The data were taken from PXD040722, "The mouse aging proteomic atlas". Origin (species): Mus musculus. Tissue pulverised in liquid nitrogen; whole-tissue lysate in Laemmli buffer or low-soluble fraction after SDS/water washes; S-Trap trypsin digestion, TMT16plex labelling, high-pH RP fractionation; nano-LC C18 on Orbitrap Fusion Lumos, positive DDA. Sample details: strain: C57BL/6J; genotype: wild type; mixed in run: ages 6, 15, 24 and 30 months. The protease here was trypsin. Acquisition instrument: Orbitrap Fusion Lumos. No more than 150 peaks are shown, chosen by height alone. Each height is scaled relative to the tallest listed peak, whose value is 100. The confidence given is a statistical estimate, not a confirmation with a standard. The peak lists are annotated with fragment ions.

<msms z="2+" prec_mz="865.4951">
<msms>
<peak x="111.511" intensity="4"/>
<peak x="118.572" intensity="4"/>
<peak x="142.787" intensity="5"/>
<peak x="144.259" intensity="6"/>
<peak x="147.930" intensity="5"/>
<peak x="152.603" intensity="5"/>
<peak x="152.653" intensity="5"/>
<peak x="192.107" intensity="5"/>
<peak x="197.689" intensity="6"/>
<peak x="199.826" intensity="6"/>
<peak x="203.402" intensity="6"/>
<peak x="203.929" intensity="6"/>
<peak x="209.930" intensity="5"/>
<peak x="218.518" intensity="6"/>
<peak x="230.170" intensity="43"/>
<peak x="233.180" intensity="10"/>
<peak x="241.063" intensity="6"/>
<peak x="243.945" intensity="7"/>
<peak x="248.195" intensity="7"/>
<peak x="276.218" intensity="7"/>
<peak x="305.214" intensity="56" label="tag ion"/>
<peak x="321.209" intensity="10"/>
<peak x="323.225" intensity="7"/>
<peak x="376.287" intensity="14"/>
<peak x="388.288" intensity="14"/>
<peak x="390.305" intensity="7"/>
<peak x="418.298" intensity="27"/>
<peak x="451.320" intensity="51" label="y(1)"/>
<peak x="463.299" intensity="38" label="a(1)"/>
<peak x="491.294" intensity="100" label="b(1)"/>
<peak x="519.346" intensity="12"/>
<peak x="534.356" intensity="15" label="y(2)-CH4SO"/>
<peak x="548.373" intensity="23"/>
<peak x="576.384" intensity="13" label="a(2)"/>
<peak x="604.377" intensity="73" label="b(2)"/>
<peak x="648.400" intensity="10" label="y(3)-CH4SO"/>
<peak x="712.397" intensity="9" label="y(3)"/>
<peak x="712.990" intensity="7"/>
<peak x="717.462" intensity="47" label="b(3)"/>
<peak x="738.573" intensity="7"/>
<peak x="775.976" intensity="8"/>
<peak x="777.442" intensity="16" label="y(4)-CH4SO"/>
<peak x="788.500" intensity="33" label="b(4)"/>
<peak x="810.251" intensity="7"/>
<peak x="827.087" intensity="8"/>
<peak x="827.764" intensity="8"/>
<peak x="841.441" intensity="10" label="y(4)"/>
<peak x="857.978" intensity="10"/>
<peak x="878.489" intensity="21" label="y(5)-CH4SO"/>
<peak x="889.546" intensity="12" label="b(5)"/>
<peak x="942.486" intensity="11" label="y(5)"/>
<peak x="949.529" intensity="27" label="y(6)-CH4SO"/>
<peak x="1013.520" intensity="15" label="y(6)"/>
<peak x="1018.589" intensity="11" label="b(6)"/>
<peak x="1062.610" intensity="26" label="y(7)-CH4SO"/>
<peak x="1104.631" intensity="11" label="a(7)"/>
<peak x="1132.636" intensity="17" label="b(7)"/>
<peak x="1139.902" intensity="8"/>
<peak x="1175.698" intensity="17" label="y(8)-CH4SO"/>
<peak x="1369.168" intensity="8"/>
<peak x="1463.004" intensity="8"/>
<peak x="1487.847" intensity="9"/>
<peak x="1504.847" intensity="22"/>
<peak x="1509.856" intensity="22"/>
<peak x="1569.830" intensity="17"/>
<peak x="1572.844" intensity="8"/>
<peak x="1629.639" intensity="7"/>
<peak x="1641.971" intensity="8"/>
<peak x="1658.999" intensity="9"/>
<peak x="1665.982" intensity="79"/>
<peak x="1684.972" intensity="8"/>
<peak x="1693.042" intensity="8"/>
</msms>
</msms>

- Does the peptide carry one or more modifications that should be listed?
  Yes, this peptide has a TMTpro tag on the N-terminus, oxidation on M8 and a TMTpro tag on K9.

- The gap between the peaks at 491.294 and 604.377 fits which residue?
  The spacing comes out at 113.083. That corresponds to leucine or isoleucine (L/I), residue mass 113.084.

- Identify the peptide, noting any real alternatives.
  (tmtpro)-WIIATENM(ox)K(tmtpro) - 99%

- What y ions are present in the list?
  y1, y3, y4, y5 and y6.

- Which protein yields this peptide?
  Large ribosomal subunit protein uL2m (Mrpl2, Q9D773), residues 151 to 159.

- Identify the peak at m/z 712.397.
  The annotation at m/z 712.397 is y(3), which stands for the last 3 residues (NMK), charge 1+.

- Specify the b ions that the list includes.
  b1, b2, b3, b4, b5, b6 and b7.